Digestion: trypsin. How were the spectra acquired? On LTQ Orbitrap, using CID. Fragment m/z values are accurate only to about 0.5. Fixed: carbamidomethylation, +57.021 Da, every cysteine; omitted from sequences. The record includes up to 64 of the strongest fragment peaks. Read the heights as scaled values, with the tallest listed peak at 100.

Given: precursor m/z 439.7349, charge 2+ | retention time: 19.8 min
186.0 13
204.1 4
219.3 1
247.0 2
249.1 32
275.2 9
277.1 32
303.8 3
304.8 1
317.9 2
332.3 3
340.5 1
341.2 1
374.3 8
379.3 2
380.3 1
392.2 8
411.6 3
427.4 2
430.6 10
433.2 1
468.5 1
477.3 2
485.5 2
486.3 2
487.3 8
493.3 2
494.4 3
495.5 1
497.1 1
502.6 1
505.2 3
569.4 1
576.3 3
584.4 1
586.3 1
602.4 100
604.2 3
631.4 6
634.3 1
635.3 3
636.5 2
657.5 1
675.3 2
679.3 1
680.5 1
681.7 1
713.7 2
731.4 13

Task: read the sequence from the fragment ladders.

Precursor (2+) at m/z 439.7349: neutral mass 877.455 Da.

The y ions, taken from the C-terminus, build up from water plus a proton (19.018):
y2 204.1: +185.1 = perhaps A + N, or G + K/Q (order unknown)
y3 275.2: +71.1 = A
y4 374.3: +99.1 = V
y6 602.4: +228.1 = perhaps D + L/I, or E + V, or M + P, or N + N (order unknown)
y7 731.4: +129.0 = E
Subtracting the last y ion from MH+: 147.1 = F

In the b series, reading runs from the N-terminus and begins at a proton (1.007):
b2 277.1: +276.1 = perhaps E + F, or E + M(+15.99), or L/I + Y (order unknown)
b3 392.2: +115.1 = D
b4 505.2: +113.0 = L/I
b5 604.2: +99.0 = V
b6 675.3: +71.1 = A
Between the last b ion and the whole peptide (MH+ - H2O): 185.2 = perhaps A + N, or G + K/Q (order unknown)

The steps fix FEDLVA<gap 185.1>, where a mass stands for residues that they leave open. Read L as L or I.

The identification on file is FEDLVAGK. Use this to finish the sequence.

185.1 = GK (calculated 185.116)
Calculated mass 877.455 Da; observed 877.455 Da.

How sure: near certain
Peak assignments: {"204.1": "y(2)", "275.2": "y(3)", "374.3": "y(4)", "602.4": "y(6)", "731.4": "y(7)", "277.1": "b(2)", "392.2": "b(3)", "505.2": "b(4)", "604.2": "b(5)", "675.3": "b(6)", "186.0": "y(2)-18", "249.1": "a(2)", "477.3": "a(4)", "576.3": "a(5)", "430.6": "prec-18^2"}